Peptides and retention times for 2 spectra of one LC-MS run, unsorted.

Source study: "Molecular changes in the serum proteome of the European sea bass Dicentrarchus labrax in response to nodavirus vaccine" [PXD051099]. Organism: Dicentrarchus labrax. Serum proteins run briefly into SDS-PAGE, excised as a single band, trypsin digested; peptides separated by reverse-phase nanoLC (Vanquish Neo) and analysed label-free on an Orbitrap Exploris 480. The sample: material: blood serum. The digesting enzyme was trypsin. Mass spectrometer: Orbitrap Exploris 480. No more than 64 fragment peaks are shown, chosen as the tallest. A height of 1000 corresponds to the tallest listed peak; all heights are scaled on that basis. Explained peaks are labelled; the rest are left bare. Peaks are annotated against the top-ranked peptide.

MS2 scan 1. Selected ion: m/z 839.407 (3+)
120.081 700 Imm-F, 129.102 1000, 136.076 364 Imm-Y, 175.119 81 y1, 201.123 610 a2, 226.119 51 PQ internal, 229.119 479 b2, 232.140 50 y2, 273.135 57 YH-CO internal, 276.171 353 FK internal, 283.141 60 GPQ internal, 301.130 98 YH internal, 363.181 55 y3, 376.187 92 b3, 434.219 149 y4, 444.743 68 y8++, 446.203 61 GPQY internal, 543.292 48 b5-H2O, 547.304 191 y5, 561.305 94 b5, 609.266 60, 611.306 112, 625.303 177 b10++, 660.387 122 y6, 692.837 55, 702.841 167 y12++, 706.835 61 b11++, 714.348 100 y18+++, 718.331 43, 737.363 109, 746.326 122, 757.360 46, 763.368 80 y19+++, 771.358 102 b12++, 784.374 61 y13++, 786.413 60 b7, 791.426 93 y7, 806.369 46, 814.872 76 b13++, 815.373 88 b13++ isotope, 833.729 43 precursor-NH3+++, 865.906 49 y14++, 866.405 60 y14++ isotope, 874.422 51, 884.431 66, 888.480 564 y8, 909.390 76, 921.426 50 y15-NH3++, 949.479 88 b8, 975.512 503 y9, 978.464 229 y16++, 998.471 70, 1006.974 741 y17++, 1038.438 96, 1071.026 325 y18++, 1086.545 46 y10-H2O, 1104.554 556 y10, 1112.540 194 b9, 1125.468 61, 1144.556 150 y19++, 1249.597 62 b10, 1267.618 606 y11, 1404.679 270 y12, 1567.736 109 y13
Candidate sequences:
1) DLFKGPQYYHYESPMILAMGR (0.99)
Elution time: 83.6 minutes

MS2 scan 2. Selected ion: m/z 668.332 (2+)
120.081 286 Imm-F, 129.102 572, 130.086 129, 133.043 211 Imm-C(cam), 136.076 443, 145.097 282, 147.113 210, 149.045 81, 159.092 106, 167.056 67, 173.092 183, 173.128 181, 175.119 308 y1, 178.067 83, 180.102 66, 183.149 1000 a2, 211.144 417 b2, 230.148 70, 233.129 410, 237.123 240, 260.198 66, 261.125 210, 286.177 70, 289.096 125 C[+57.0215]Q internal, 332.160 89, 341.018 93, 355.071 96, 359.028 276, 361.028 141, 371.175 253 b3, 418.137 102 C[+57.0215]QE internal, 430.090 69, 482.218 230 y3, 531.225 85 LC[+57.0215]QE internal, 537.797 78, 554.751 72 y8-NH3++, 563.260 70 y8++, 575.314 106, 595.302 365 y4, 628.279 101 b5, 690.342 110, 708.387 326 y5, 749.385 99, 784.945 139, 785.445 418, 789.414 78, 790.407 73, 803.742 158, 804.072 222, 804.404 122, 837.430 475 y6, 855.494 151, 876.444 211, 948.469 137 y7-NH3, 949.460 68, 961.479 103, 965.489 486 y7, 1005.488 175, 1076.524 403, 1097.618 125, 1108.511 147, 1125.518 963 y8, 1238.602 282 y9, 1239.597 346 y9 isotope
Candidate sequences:
1) PLC[+57.0215]QEIIC[+57.0215]FR (0.99)
Elution time: 66.1 minutes